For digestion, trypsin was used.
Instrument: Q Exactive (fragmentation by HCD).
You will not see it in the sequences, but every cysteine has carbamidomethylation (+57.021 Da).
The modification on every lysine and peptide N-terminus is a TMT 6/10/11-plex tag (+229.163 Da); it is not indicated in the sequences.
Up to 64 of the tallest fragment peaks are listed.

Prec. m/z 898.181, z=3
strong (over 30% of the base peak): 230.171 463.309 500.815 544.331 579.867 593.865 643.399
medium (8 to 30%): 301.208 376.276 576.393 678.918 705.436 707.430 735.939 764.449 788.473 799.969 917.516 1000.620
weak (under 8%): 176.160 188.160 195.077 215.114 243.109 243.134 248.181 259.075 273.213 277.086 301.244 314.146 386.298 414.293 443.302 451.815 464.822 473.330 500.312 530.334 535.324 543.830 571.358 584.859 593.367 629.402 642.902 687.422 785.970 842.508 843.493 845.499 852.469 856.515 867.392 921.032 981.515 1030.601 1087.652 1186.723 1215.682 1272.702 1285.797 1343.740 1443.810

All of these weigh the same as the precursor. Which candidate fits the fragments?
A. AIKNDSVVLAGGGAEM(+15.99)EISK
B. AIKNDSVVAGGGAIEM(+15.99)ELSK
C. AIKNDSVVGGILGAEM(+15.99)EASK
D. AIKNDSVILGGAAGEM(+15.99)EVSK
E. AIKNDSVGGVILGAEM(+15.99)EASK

B
b and y ion matches: 19 for A, 24 for B, 13 for C, 11 for D and 11 for E.

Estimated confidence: 0.99
Peaks accounted for: b5++ 500.815, b7++ 593.865, intact tag 230.171, b6++ 544.331, y2 463.309, b8++ 643.399, y1 376.276, y3 576.393, b12++ 764.449, b9++ 678.918, b13++ 799.969, y5-CH4SO 788.473, y6-CH4SO 917.516, y4 705.436, b10++ 707.430, b1 301.208, b11++ 735.939, b5 1000.620, b7-H2O++ 584.859, y7-CH4SO 1030.601, y11-CH4SO 1272.702, b6 1087.652, y12-CH4SO 1343.740, b2 414.293, b4++ 443.302, b8 1285.797, b6-H2O++ 535.324, b14++ 856.515, b15++ 921.032, b7 1186.723, y6 981.515, y4-H2O 687.422, a1 273.213, int EM(+15.99)-H2O 259.075, int EM(+15.99) 277.086, y5 852.469, int AGGG 243.109, a2 386.298, y10-CH4SO 1215.682, int IE 243.134